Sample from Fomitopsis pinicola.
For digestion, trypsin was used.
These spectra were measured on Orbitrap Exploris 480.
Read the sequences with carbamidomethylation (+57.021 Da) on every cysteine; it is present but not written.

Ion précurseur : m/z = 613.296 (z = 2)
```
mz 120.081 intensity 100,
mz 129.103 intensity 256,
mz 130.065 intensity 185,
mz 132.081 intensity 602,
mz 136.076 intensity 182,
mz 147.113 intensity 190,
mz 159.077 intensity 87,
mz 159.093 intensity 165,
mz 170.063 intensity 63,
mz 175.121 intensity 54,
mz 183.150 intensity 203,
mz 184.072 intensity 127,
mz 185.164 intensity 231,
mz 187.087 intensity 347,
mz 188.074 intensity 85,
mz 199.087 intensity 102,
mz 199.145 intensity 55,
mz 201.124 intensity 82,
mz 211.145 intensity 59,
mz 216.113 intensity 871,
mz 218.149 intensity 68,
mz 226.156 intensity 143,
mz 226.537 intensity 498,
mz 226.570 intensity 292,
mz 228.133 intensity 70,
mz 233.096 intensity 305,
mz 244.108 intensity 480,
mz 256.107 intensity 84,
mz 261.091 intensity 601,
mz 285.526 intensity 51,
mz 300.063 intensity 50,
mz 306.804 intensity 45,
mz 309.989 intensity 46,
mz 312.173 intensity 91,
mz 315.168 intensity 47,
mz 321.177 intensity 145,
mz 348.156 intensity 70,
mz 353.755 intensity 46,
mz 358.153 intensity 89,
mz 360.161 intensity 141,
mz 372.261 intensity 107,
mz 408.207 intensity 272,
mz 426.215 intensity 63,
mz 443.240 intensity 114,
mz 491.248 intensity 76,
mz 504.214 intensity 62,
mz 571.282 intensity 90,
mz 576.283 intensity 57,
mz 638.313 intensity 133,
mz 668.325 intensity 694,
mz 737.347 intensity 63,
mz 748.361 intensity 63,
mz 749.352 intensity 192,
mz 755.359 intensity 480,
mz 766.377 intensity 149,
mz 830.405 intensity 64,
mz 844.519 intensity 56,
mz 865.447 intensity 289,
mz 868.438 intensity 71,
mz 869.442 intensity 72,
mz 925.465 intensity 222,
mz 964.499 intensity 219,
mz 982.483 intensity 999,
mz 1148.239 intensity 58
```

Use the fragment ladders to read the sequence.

Precursor: m/z 613.296; charge: 2+; neutral mass: 1224.577 Da.

Series: y; read from: C-terminus; start: water plus a proton (19.018):
y1 147.113: +128.095 = K
y3 321.177: +174.064 = a gap consistent with S + S
y4 408.207: +87.030 = S
y6 668.325: +260.118 = a mass that would fit L/I + M(+15.99), or P + Y
y7 755.359: +87.034 = S
y8 868.438: +113.079 = L/I
y9 925.465: +57.027 = G
y10 982.483: +57.018 = G
Between the last y ion and the whole peptide (MH+): 243.10 = a mass that would fit D + Q, or E + N, or G + W

Series: b; read from: N-terminus; start: a proton (1.007):
b2 244.108: +243.101 = a mass that would fit D + Q, or E + N, or G + W
b(n) 358.153: +114.045 = a gap consistent with N, or G + G

Combined: [243.101]GGLS[260.118]S[174.064]K. These steps give only the mass of each gap. L is written for L/I.

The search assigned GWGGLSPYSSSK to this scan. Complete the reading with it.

243.101 = GW (calculated 243.101)
260.118 = PY (calculated 260.116)
174.064 = SS (calculated 174.064)
Calculated mass 1224.578 Da; observed 1224.577 Da.

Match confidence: very strong, 99%
What each peak is: 147.113 (y1) | 321.177 (y3) | 408.207 (y4) | 668.325 (y6) | 755.359 (y7) | 868.438 (y8) | 925.465 (y9) | 982.483 (y10) | 244.108 (b2) | 358.153 (b4) | 129.103 (y1-H2O) | 737.347 (y7-H2O) | 426.215 (y8-NH3^2) | 216.113 (a2) | 201.124 (int. LS) | 228.133 (int. GGL) | 315.168 (int. GGLS) | 348.156 (int. SPY) | 136.076 (Imm-Y) | 159.093 (Imm-W) | 869.442 (y8 iso1)